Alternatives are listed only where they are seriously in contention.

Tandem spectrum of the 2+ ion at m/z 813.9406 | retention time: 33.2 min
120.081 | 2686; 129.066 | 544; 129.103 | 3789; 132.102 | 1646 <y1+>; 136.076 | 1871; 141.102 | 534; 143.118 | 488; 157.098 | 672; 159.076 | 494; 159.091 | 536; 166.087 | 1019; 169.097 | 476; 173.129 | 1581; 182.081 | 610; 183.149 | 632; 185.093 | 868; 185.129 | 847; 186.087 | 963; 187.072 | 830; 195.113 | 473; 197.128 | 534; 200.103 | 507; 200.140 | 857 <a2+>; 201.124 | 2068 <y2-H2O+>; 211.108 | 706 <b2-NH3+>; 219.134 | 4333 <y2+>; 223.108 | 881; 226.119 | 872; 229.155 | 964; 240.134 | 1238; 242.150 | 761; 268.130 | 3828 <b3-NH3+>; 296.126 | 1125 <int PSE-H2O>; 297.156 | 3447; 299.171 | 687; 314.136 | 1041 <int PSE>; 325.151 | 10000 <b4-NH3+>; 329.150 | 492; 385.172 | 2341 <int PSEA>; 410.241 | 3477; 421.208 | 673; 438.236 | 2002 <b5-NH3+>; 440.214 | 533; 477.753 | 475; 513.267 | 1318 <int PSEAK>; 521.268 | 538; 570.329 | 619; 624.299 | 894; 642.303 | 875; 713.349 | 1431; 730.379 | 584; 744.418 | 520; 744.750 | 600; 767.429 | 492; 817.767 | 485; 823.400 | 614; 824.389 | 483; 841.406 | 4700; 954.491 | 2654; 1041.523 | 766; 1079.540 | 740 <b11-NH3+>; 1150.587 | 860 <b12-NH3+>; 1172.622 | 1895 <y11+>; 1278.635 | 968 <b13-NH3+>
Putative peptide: QVGGLPSEAKEAQISL
Posterior probability: 0.60
Could also be: none
Observed mass: 1625.867 Da

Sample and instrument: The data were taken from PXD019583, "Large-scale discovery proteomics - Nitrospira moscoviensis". Biological source: Nitrospira moscoviensis. Recorded for this sample: strain: M-1; genome: NZ_CP011801.1; material: cells; medium: NOB mineral salts medium with nitrite; setting: membrane bioreactor, steady state; extract: membrane protein fraction (DDM solubilised). The sample was digested using chymotrypsin. Recorded on Q Exactive.